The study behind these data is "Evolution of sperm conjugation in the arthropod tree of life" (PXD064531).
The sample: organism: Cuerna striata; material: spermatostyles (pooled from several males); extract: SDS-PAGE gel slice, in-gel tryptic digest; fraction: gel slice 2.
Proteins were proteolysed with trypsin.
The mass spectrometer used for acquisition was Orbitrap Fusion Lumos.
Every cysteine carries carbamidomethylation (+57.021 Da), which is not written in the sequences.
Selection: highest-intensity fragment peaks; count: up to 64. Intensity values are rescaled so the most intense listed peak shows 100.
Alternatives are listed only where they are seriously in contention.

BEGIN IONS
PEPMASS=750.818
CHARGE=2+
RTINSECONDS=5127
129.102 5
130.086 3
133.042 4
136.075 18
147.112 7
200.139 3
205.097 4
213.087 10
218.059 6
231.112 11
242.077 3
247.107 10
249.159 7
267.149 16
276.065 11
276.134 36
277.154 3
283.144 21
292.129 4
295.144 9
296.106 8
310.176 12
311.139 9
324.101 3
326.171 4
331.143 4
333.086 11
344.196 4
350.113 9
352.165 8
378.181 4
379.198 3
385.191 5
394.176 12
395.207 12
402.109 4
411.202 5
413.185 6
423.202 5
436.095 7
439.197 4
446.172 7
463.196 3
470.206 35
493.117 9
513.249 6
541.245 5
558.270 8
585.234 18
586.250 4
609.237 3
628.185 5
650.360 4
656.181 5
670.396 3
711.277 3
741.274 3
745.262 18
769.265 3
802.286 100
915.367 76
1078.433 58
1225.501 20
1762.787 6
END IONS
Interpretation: AGFFYLGCDCYK
Confidence: secure
Cleavages seen: 9 of 11 | Order taken from the database: A1-F3
Labelled peaks: y6+ 802.286, y7+ 915.367, y8+ 1078.433, b3+ 276.134, y3+ 470.206, internal FY-CO 283.144, y9+ 1225.501, Y immonium 136.075, y4+ 585.234, y5+ 745.262, internal FF-CO 267.149, y2+ 310.176, a4+ 395.207, internal GCD 333.086, internal CD 276.065, internal FY 311.139, internal GCDC 493.117, internal FF 295.144, internal CY-CO 296.106, internal GFF 352.165, internal YL-CO 249.159, internal LGCD 446.172, internal CDC 436.095, y1+ 147.112, internal GC 218.059, y1-H2O+ 129.102, b4+ 423.202, C(cam) immonium 133.042, internal LGC 331.143, internal GF 205.097, y1-NH3+ 130.086, internal YL 277.154, internal CY 324.101